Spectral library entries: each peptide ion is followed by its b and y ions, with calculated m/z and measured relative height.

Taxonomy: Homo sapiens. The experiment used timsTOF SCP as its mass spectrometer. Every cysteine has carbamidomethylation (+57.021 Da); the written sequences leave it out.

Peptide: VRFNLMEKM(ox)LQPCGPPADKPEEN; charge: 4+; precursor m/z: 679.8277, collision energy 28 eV
488.20(387) y4+ | 498.74(999) y9++ | 616.29(622) y5+ | 630.37(357) b5+ | 655.79(571) y12++
703.87(928) b11++ | 731.32(112) y6+ | 802.36(296) y7+ | 832.41(367) b13++ | 890.46(601) b7+
899.41(438) y8+

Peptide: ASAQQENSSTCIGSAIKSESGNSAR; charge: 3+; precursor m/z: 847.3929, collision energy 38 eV
230.11(740) b3+ | 358.17(641) b4+ | 468.23(641) y9++ | 486.23(925) b5+ | 524.77(752) y10++
591.28(715) y6+ | 615.27(456) b6+ | 632.32(913) y13++ | 688.86(444) y14++ | 720.33(469) y7+
729.32(370) b7+ | 768.88(444) y15++ | 807.36(530) y8+ | 862.92(567) y17++ | 935.45(456) y9+
963.45(666) y19++ | 1027.97(999) y20++ | 1092.00(345) y21++ | 1263.63(247) y13+

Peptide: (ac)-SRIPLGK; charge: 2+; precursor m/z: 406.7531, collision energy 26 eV
286.15(999) b2+ | 317.22(122) y3+ | 399.24(719) b3+ | 414.27(223) y4+ | 496.29(386) b4+
527.36(138) y5+ | 609.37(203) b5+ | 666.39(179) b6+

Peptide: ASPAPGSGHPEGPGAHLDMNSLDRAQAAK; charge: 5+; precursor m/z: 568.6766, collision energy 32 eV
256.13(508) b3+ | 327.17(624) b4+ | 481.24(75) b6+ | 571.76(633) b13++ | 602.81(200) y11++
635.79(83) b15++ | 644.38(458) y6+ | 660.32(999) y12++ | 716.86(408) y13++ | 759.41(208) y7+
762.35(158) b9+ | 872.49(166) y8+ | 926.46(549) y18++ | 959.53(333) y9+ | 1204.61(300) y11+

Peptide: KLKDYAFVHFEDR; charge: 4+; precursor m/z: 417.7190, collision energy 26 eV
290.15(294) y2+ | 324.69(418) b5++ | 352.16(418) y5++ | 401.70(470) y6++ | 419.19(536) y3+
475.23(372) y7++ | 510.75(536) y8++ | 551.81(444) b9++ | 566.26(999) y4+ | 648.37(242) b5+
703.32(255) y5+ | 719.41(483) b6+ | 802.38(287) y6+